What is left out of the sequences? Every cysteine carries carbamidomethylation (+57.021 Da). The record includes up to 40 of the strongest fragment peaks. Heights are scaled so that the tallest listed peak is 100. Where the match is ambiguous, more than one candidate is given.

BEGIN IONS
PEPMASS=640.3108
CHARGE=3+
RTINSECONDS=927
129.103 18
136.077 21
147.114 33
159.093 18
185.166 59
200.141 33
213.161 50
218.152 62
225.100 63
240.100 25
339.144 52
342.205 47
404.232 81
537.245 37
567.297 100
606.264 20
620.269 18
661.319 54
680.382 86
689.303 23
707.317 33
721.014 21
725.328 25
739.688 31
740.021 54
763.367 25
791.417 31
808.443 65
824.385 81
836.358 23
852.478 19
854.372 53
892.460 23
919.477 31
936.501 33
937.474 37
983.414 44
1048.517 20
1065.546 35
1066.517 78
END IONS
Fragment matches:
147.11: y1
218.15: y2
404.23: y3
567.30: y4
680.38: y5
808.44: y6
936.50: y7
1065.55: y8
225.10: b2
339.14: b3
537.25: b5
725.33: b7
854.37: b8
983.41: b9
620.27: b11^2
129.10: y1-H2O
200.14: y2-H2O
791.42: y6-NH3
919.48: y7-NH3
1048.52: y8-NH3
606.26: b6-H2O
707.32: b7-H2O
836.36: b8-H2O
136.08: immonium Y
159.09: immonium W
Candidate: SHNPTSTEEQQLYWAK, firm
Modified residues: none
Theoretical neutral mass: 1917.8857 Da
Precursor mass error: +12.9 ppm
Intensity explained: 62%
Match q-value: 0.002
Peptide ends: one end was not made by the enzyme
Order not fixed by the main ion series: S1-H2, P4-T5, S6-T7

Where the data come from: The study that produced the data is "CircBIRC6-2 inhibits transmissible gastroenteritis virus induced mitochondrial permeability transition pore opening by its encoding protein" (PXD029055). Species: Sus scrofa domesticus. IPEC-J2 cells transfected with Flag-BIRC6-236aa for 48 h, then infected with TGEV at 1 MOI for 12 h. Lysates immunoprecipitated with anti-Flag or IgG on protein A/G agarose, run on SDS-PAGE, trypsin digested, nanoLC-MS/MS on Orbitrap (DDA). Sample details: strain: IPEC-J2; material: cells; genotype: overexpression of Flag-BIRC6-236aa; treatment: TGEV infection; dose: 1 MOI; time: 12 h after infection. Proteolysis was carried out with trypsin. Mass spectrometer Orbitrap Fusion Lumos, fragmentation HCD.